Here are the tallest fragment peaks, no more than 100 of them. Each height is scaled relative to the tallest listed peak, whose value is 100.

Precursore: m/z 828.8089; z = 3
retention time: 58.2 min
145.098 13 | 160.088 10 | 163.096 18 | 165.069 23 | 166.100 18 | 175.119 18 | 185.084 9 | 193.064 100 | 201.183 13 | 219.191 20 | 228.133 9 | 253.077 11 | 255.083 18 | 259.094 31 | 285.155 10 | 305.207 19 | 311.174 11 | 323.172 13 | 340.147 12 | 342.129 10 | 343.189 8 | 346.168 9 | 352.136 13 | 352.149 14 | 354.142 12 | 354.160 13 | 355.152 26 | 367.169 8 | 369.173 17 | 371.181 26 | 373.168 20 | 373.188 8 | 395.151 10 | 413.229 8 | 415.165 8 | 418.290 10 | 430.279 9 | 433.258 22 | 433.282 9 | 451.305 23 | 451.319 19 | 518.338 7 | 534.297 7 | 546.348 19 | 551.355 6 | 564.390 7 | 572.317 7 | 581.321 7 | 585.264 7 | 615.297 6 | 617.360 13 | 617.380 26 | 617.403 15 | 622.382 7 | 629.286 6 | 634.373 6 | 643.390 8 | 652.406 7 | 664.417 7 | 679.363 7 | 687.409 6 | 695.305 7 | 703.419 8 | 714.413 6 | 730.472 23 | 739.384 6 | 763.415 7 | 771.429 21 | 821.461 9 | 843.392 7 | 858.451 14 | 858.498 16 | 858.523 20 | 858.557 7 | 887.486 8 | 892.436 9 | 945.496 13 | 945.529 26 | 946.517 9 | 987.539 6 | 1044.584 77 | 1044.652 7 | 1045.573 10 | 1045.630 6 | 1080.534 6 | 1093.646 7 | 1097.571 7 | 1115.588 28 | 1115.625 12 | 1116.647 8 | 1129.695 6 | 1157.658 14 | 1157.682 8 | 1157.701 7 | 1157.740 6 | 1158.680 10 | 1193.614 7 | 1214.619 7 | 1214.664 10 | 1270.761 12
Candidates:
* [+304.2054]-QLALQEGLLVGISSGAAAAAAIR [confident]
Molecular formula: C102[13C]7H190N31[15N]O33
Monoisotopic mass: 2483.4378 Da
Precursor mass error: -13.3 ppm
Explained intensity: 21%
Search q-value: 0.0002
Precursor neutral mass: 2483.405 Da
Stretches of unproven order: Q1-L2, E6-G7, G11-I12, A20-I22
Annotation:
1044.58: b7
730.47: b4
771.43: y9
858.52: b5
546.35: b2
175.12: y1
617.40: b3
945.50: y11
1270.76: b9
1115.63: y13
1214.66: y14
1158.68: b8 isotope
430.28: y4
1157.68: b8
643.39: y7
714.41: y8

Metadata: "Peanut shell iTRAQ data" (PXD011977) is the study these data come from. The sample was prepared from Arachis hypogaea. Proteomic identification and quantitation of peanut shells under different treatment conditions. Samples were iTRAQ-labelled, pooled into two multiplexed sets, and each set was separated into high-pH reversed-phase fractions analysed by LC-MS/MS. Experimental condition: run type: fraction series; material: shell; extract: high-pH reversed-phase peptide fraction; itraq channels: mixed treatment conditions. Protease: trypsin. Mass spectrometer used: TripleTOF 5600.